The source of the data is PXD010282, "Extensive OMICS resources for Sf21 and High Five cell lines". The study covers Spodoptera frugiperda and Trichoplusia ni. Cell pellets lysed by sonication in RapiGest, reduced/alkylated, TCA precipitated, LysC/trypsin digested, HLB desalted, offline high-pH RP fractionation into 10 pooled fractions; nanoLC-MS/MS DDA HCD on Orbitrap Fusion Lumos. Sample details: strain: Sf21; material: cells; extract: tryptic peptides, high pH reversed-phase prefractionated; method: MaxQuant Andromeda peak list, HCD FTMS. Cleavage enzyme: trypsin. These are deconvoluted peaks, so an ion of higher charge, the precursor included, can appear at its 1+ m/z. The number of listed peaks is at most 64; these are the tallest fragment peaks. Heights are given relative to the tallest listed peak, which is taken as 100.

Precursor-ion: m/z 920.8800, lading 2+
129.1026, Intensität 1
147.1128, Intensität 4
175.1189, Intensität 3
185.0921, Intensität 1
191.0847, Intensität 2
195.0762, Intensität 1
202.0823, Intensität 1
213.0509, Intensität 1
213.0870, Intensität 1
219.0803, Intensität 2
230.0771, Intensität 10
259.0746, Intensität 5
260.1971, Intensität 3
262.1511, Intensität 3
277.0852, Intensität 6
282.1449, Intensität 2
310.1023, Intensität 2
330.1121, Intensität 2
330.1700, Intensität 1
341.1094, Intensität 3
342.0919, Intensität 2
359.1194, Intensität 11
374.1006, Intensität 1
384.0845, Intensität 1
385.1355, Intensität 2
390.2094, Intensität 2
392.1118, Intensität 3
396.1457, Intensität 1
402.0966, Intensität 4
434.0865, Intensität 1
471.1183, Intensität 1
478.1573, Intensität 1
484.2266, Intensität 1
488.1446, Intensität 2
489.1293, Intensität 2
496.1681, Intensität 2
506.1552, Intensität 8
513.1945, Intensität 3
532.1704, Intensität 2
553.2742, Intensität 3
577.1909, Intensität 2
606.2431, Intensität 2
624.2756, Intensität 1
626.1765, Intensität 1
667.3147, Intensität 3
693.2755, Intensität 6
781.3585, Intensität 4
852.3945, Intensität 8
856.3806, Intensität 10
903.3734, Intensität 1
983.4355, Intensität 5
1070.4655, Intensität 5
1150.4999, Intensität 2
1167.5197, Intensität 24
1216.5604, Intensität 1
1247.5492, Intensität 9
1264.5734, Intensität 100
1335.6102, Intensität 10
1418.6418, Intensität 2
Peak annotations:
175.1189	y(1)
262.1511	y(2)
390.2094	y(3)
553.2742	y(4)
667.3147	y(5)
781.3585	y(6)
852.3945	y(7)
983.4355	y(8)
1070.4655	y(9)
1167.5197	y(10)
1264.5734	y(11)
1335.6102	y(12)
230.0771	b(2)
359.1194	b(3)
506.1552	b(4)
577.1909	b(5)
1150.4999	y(10)-NH3
1247.5492	y(11)-NH3
624.2756	y(11)-NH3++
1418.6418	y(13)-CH4SO
213.0509	b(2)-NH3
341.1094	b(3)-H2O
342.0919	b(3)-NH3
488.1446	b(4)-H2O
489.1293	b(4)-NH3
513.1945	b(5)-CH4SO
202.0823	a(2)
478.1573	a(4)
185.0921	int PS
191.0847	int M(+15.99)A-CO
219.0803	int M(+15.99)A
259.0746	int EM(+15.99)-H2O
277.0852	int EM(+15.99)
282.1449	int PPS
374.1006	int DEM(+15.99)-H2O
392.1118	int DEM(+15.99)
Suggested sequence: NDEM(+15.99)APPSMANNYQSR
Posterior probability: 0.99
Alternative assignments: none
Mods: oxidation on M4
Molecular formula: C73H113N23O29S2
Theoretical neutral mass: 1839.7516 Da
Error: -3.3 ppm
Matched intensity: 83%
Bond coverage: 14 of 15
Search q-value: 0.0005
Order not fixed by the main ion series: N1-D2